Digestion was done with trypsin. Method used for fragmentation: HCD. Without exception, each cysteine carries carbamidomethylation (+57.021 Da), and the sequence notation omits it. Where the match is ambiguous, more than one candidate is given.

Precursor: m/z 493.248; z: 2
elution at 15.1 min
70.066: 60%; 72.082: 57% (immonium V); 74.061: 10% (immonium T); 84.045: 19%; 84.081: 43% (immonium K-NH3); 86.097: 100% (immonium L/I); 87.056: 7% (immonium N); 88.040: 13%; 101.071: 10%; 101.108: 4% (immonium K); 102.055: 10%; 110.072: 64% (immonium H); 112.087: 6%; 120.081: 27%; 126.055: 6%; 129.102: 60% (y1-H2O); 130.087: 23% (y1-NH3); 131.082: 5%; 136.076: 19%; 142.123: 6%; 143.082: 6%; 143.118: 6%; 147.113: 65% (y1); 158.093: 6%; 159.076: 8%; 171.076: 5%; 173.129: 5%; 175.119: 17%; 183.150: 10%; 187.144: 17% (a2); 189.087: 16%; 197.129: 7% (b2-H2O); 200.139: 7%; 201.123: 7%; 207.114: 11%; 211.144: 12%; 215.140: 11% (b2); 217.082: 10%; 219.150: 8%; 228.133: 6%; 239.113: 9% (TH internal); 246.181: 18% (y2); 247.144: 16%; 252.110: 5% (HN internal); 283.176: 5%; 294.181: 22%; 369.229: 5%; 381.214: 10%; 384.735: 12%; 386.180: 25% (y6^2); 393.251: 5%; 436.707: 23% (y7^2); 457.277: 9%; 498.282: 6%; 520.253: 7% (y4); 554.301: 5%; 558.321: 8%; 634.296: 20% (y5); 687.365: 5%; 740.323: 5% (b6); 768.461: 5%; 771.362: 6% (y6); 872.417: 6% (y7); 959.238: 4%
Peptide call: ITHNCNVK (99%)
Modifications: only the fixed ones | Elemental formula: C40H68N14O13S | Calculated monoisotopic mass: 984.4811 Da | Intensity explained: 57% | Cleavages seen: 6 of 7 | Measured neutral mass: 984.481 Da | Residues whose order the peaks leave open: C5-N6